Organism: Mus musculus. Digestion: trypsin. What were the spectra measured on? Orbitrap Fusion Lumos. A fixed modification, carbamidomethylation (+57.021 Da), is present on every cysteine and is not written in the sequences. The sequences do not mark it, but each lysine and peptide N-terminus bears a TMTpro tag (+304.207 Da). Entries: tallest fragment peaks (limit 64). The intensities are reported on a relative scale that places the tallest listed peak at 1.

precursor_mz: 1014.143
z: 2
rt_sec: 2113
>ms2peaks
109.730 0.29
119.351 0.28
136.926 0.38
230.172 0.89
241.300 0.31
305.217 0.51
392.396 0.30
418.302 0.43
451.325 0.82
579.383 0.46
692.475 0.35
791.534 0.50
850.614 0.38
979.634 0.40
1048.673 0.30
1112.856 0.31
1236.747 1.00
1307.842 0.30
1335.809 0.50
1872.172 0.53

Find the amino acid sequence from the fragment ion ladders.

Taking the precursor at m/z 1014.143 with its charge of 2+, we get a neutral mass of 2026.271 Da.

y ladder, read from the C-terminal end, beginning with water plus a proton (19.018):
y1 451.325: +432.307 = K(+304.21)
y2 579.383: +128.058 = Q
y3 692.475: +113.092 = L/I
y4 791.534: +99.059 = V
The whole peptide (MH+) lies 1235.74 above the last y ion, matching a gap (residues unknown)

With a proton (1.007) as the starting point, the b ladder from the N-terminus reads:
b1 418.302: +417.295 = L/I with the terminal +304.21
b2 850.614: +432.312 = K(+304.21)
b ion 1236.747: +386.133 = a gap (residues unknown)
b ion 1335.809: +99.062 = V
The gap from the last b ion to the whole peptide (MH+, less water) is 673.46, which corresponds to a gap (residues unknown)

From these steps alone: LK<gap 386.133>VLQK. L = Leu or Ile.

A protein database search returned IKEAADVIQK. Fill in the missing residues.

Gap 386.133 -> EAAD (386.144)
Its calculated mass is 2026.261 Da, and the precursor gives 2026.271.

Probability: 0.99
Peak assignments: 305.22 [cleaved tag] | 418.30 [b1] | 451.33 [y1] | 579.38 [y2] | 692.48 [y3] | 791.53 [y4] | 850.61 [b2] | 979.63 [b3] | 1236.75 [b6] | 1335.81 [b7]